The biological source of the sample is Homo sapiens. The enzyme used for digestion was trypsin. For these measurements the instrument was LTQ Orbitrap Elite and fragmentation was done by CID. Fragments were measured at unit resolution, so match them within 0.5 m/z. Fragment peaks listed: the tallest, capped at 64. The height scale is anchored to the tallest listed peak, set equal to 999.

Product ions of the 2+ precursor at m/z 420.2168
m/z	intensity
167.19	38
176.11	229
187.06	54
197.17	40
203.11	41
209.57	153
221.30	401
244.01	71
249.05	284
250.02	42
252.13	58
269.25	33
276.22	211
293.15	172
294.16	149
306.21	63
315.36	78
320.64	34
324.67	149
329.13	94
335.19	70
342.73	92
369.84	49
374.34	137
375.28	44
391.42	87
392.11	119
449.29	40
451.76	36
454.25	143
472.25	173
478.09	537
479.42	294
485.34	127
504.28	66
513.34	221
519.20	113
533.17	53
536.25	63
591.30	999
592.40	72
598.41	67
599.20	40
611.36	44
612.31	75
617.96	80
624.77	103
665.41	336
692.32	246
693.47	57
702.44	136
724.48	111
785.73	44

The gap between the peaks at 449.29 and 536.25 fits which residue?
Between the peaks lies a gap of 86.96, matching serine (S), for which the residue mass is 87.03.

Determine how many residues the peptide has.
7 residues.

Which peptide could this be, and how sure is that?
FTLSSER - very strong, 99%

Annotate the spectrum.
* 478.09 = y4+
* 591.30 = y5+
* 692.32 = y6+
* 249.05 = b2+
* 449.29 = b4+
* 536.25 = b5+
* 665.41 = b6+
* 592.40 = y5+ isotope
* 693.47 = y6+ isotope

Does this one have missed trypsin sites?
There are none.

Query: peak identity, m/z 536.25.
At m/z 536.25: b5+, corresponding to the first 5 residues (FTLSS), charge 1+.